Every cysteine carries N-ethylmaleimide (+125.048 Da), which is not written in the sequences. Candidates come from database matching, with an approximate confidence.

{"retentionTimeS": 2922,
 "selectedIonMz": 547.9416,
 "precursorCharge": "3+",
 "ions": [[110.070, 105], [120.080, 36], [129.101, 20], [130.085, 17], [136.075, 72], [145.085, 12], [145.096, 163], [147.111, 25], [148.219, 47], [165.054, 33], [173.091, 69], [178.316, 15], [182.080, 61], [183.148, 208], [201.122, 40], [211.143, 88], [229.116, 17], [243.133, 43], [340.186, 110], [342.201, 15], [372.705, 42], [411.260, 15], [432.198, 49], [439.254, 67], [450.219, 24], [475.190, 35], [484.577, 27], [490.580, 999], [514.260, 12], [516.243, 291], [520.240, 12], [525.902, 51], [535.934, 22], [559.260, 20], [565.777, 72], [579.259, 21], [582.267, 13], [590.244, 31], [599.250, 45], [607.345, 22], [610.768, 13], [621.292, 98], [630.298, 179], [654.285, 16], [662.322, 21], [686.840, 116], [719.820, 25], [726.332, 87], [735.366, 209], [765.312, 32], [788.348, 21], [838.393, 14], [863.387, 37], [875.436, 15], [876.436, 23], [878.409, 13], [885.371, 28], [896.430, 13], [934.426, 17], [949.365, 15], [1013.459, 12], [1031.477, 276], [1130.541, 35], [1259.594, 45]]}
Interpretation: TAPLEVPAHFESTDK [50%]; alternatively TAPIEVPAHFESTDK [50%]
Interpreted peaks for the leading candidate: immonium H = 110.070; immonium F = 120.080; y1-H2O = 129.101; y1-NH3 = 130.085; a2 = 145.096; y1 = 147.111; b2 = 173.091; internal PL-CO = 183.148; internal PL = 211.143; internal LE = 243.133; internal PLE = 340.186; internal LEV = 342.201; y7++ = 432.198; internal PLEV = 439.254; y4 = 450.219; y13+++ = 490.580; y14+++ = 514.260; y9++ = 516.243; y10++ = 565.777; y5 = 579.259; internal PAHFE = 582.267; internal PLEVPA = 607.345; y11-H2O++ = 621.292; y11++ = 630.298; y12++ = 686.840; y6 = 726.332; y13++ = 735.366; y7 = 863.387; y8 = 934.426; y9-H2O = 1013.459; y9 = 1031.477; y10 = 1130.541; y11 = 1259.594

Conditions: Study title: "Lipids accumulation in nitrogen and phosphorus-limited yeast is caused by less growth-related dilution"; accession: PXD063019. Organisms in this study: Yarrowia lipolytica and Rhodotorula toruloides. Sample conditions: strain: IFO0880; material: cells; method: label-free data-dependent acquisition, Orbitrap Fusion Lumos. Digestion protease: trypsin. For these spectra the fragmentation method was HCD.